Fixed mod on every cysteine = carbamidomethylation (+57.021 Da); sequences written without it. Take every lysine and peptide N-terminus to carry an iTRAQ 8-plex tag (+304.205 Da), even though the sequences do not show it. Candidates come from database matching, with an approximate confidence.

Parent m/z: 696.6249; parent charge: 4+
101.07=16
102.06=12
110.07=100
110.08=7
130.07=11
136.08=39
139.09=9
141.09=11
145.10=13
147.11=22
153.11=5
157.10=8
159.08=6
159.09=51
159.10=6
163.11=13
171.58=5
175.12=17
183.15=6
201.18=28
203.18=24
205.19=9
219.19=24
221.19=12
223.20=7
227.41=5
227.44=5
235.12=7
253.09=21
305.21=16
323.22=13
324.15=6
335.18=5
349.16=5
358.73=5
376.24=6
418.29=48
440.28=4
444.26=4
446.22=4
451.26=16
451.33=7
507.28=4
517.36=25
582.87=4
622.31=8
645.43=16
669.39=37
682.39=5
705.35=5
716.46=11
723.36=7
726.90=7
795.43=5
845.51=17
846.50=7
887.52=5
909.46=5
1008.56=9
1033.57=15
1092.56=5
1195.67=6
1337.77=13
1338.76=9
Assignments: 101.07 imm(Q), 102.06 imm(E), 110.07 imm(H), 136.08 imm(Y), 159.09 imm(W), 175.12 y1, 253.09 internal HD, 324.15 internal WH, 418.29 b1, 451.26 y3, 517.36 b2, 645.43 b3, 669.39 y8(2+), 716.46 b4, 726.90 y9(2+), 795.43 y10(2+), 845.51 b5, 887.52 internal PIKED, 1008.56 b6, 1337.77 y8
Plausible peptides: {"LVQAEYWHDPIKEDIYR": "near certain"}
Modified residues: only the fixed ones | Theoretical neutral mass: 2782.4904 Da | Explained intensity: 54% | Bonds covered: 11 of 16 | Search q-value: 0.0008 | Taxon: Capra hircus | Observed mass: 2782.470 Da

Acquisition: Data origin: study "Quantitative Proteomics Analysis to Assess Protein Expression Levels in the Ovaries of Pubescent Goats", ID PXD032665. The sample is from Capra hircus. Recorded for this sample: strain: Anhui white goat; material: ovary; itraq mix: prepubertal and pubertal ovaries. Proteolytic enzyme: trypsin. The instrument used was Q Exactive HF.